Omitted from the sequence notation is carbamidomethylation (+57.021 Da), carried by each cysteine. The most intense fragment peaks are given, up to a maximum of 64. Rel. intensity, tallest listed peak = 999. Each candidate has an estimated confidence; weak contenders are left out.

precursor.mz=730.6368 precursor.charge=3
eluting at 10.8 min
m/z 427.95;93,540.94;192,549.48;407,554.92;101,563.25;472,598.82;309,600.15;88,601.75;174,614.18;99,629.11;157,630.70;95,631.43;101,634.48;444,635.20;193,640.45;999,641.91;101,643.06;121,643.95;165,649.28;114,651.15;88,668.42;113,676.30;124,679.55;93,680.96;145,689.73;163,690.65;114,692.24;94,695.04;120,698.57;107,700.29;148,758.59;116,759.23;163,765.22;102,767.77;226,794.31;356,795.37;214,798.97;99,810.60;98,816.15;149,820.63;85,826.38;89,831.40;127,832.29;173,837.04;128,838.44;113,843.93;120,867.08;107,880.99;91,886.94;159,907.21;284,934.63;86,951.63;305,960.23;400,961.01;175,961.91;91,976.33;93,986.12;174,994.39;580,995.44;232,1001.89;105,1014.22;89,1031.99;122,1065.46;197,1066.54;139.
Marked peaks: y7+ (794.31), y9+ (994.39), y10+ (1065.46), y11++ (601.75), y15++ (831.40), y17++ (960.23), y17+++ (640.45), b9++ (563.25), b10++ (598.82), y7+ isotope (795.37), y9+ isotope (995.44), y10+ isotope (1066.54)
Sequence: CQ(-nh3)PCKCNGHASLCNTNTGK (confidence 0.80); alternatively CQPCKCN(-nh3)GHASLCNTNTGK (confidence 0.10)
Positional isomers that this scan does not fully resolve.
Taxon: Homo sapiens

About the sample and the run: Species sampled: Homo sapiens. Plasma immunodepleted of 14 abundant proteins (MARS-14), acetone precipitated, S-Trap trypsin digestion; nanoLC (125 min gradient, C18) on Orbitrap Elite, label-free quantification with MaxQuant. Sample conditions: material: blood plasma, immunodepleted of 14 abundant proteins. Digestion protease: trypsin. The instrument in this experiment was LTQ Orbitrap Elite; ions were fragmented by CID. Fragment masses are of low resolution, good to about 0.5 m/z.